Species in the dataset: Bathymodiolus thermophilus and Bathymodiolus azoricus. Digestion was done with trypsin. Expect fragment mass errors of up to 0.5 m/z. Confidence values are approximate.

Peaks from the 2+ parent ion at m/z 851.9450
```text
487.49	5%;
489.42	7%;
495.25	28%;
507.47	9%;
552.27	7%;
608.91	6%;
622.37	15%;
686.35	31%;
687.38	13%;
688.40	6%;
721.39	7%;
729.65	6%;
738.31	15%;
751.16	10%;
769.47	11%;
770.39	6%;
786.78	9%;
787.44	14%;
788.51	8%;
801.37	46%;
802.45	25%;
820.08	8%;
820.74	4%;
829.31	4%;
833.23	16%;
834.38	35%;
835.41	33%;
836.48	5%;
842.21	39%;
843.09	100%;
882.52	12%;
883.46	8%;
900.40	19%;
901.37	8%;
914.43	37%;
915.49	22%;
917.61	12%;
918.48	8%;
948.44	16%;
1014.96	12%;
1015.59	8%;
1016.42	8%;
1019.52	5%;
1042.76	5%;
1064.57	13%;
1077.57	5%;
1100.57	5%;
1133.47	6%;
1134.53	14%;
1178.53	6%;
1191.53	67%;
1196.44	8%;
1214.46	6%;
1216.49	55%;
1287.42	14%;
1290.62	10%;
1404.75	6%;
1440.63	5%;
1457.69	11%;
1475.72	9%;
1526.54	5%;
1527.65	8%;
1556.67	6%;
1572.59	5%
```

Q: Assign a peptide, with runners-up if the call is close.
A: QVANVGGEINVDNFVK, 0.99

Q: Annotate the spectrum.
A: 843.09 is parent-H2O(2+), 1191.53 is y11, 835.41 is y7, 495.25 is b5-NH3, 948.44 is y8, 622.37 is y5, 738.31 is b8-NH3 or y14(2+), 1134.53 is y10, 1064.57 is b11-NH3, 1457.69 is b14, 1290.62 is y12, 1475.72 is y14, 1196.44 is b12, 552.27 is b6-NH3, 721.39 is y6, 1404.75 is y13, 1178.53 is b12-H2O, 836.48 is y7 M+1, 1440.63 is b14-NH3, 1077.57 is y9

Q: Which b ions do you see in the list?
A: b12 and b14.

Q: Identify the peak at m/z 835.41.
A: Ion: y7. m/z: 835.41. Corresponds to the last 7 residues (NVDNFVK), charge 1+.

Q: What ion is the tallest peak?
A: For m/z 843.09, the assignment is parent-H2O(2+): the whole peptide after loss of water.

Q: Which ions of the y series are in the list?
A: y5, y6, y7, y8, y9, y10, y11, y12, y13 and y14.